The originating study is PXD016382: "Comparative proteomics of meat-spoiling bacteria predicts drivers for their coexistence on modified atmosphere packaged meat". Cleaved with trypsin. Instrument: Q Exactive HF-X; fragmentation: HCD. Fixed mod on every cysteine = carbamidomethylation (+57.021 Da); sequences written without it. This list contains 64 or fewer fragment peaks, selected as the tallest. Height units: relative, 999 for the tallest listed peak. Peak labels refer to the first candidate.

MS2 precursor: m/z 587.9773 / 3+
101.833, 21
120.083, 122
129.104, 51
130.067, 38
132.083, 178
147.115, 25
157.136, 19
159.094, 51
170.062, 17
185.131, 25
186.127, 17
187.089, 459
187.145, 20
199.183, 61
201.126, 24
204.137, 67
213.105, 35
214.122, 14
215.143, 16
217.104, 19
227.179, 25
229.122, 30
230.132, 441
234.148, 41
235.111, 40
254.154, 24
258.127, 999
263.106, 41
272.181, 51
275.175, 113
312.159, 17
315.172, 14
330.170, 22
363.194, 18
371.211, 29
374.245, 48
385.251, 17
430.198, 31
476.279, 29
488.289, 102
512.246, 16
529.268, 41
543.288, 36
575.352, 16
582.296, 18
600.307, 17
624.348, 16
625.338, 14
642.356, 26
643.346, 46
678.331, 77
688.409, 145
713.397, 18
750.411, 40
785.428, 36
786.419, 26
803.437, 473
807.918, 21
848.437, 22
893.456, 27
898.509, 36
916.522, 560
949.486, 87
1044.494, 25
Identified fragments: 120.083 (F immonium), 129.104 (y(1)-H2O+), 147.115 (y(1)+), 230.132 (y(4)-NH3++), 234.148 (y(2)+), 235.111 (a(2)+), 263.106 (b(2)+), 363.194 (y(3)+), 476.279 (y(4)+), 575.352 (y(5)+), 582.296 (p-NH3+++), 643.346 (y(12)++), 750.411 (y(14)++), 807.918 (y(15)++), 1044.494 (y(10)+)
Interpretation: FDTILKDN[-17.0265]GAEVIESK [less likely]